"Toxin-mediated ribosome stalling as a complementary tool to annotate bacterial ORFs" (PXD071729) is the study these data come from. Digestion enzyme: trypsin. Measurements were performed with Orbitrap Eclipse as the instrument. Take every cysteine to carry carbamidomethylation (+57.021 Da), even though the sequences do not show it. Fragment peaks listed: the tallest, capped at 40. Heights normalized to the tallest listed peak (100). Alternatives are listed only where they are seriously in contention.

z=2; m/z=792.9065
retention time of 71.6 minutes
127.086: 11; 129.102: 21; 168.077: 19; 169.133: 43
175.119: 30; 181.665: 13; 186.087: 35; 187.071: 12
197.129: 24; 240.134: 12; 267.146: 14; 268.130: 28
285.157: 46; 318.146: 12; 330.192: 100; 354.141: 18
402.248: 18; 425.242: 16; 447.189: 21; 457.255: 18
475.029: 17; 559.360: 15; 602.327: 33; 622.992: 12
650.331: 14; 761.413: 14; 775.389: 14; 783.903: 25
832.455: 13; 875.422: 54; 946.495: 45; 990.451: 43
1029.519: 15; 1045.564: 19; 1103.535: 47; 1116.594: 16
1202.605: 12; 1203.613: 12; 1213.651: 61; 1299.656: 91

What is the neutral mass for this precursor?
First m/z − 1.00728, then × 2: 1583.798 Da.

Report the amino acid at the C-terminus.
Arginine [R].

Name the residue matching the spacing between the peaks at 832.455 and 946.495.
The interval measures 114.040 and matches asparagine (N), residue mass 114.043.

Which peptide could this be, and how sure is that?
QGGEPAVNASDLIASR [very strong, 99%]

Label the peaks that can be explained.
1213.651	y12
946.495	y9
186.087	b2
175.119	y1
783.903	precursor-H2O²⁺
168.077	b2-H2O
1045.564	y10
354.141	b4-H2O
1116.594	y11
559.360	y5
761.413	y7
832.455	y8
Further peaks fit a co-eluting peptide: QGVPVLDGTDAEGVAR, charge 2, m/z 792.41; its peaks: b3 285.157, y4 402.248, y6 602.327, y9 875.422, y10 990.451, y11 1103.535, y12 1202.605, y13 1299.656